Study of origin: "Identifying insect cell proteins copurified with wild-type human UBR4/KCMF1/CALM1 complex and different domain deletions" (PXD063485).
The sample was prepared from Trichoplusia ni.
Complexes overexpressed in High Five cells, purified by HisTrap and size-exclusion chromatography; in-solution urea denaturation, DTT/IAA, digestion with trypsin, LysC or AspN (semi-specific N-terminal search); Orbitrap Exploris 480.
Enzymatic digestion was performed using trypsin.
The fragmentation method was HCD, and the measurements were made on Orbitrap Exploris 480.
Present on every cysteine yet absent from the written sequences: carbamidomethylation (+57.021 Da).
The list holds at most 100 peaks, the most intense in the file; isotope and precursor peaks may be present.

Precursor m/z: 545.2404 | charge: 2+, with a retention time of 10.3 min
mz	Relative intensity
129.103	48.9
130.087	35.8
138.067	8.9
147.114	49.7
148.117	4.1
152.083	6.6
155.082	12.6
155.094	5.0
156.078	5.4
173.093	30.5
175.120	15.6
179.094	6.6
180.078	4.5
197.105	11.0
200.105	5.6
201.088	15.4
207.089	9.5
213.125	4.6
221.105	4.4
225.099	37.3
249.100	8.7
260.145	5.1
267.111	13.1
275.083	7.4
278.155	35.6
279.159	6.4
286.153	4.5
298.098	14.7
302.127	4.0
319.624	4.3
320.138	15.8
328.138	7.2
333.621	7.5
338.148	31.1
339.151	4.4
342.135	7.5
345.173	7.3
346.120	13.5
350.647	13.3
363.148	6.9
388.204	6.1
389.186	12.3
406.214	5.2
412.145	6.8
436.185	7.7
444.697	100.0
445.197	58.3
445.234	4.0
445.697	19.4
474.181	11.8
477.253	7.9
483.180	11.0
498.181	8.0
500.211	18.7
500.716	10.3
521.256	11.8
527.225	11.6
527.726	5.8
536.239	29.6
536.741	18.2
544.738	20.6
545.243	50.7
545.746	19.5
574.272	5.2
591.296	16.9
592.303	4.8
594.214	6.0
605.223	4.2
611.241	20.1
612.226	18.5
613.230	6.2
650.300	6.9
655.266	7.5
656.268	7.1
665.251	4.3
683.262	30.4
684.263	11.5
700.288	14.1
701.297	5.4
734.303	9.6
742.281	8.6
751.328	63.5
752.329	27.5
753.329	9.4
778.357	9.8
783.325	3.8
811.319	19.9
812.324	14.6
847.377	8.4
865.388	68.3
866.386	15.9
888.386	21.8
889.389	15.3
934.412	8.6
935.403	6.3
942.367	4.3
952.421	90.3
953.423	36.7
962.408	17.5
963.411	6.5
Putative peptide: HSSQESMQR (prob. 99%)
Modifications: none
Theoretical neutral mass: 1088.4669 Da
Precursor mass error: -0.6 ppm
Explained intensity: 28%
From protein: BRCA2-interacting transcriptional repressor EMSY (LOC113493186, A0A7E5VEX5)
Taxon: Trichoplusia ni
Measured neutral mass: 1088.466 Da
Residues whose order the peaks leave open: S6-Q8
Assigned peaks: y1 at 175.120, a2 at 197.105, b2-H2O at 207.089, b2 at 225.099, y2-NH3 at 286.153, y4 at 521.256, p-H2O++ at 536.239, p-H2O++ isotope at 536.741, p++ at 545.243, p++ isotope at 545.746, y5 at 650.300, y6 at 778.357, y7-H2O at 847.377, y7 at 865.388, y7 isotope at 866.386, y8-H2O at 934.412, y8-NH3 at 935.403, y8 at 952.421, y8 isotope at 953.423